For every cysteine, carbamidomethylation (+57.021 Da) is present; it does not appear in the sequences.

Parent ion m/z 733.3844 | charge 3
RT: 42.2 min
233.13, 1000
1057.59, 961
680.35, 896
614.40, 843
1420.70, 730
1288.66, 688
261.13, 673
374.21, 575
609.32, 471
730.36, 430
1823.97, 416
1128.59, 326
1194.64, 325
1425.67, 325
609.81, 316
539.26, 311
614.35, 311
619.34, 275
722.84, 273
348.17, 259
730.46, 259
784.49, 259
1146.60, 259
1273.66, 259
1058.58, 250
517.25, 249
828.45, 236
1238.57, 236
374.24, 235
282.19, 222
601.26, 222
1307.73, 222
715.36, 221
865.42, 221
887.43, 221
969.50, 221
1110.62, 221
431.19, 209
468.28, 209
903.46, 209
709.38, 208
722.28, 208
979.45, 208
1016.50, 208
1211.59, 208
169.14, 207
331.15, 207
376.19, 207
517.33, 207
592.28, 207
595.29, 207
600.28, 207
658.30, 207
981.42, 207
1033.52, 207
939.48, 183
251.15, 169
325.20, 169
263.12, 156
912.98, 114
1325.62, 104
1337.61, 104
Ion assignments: 517.33 y5, 614.40 y6, 784.49 y8, 1057.59 y10, 1194.64 y11, 1307.73 y12, 912.98 y17(2+), 969.50 y18(2+), 261.13 b2, 374.21 b3, 233.13 a2, 468.28 int(PSLGL)
Match: M(ox)LISSEDVLHSWAVPSLGLK
Chance of being right: 90%
Formula: C99H160N24O30S | Explained intensity: 29% | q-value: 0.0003 | Order taken from the database: M1-L2, S4-V8, S11-W12, A13-V14, S16-K20

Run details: The sample is from Mus musculus. Enzyme: trypsin. Spectrometer: TripleTOF 5600.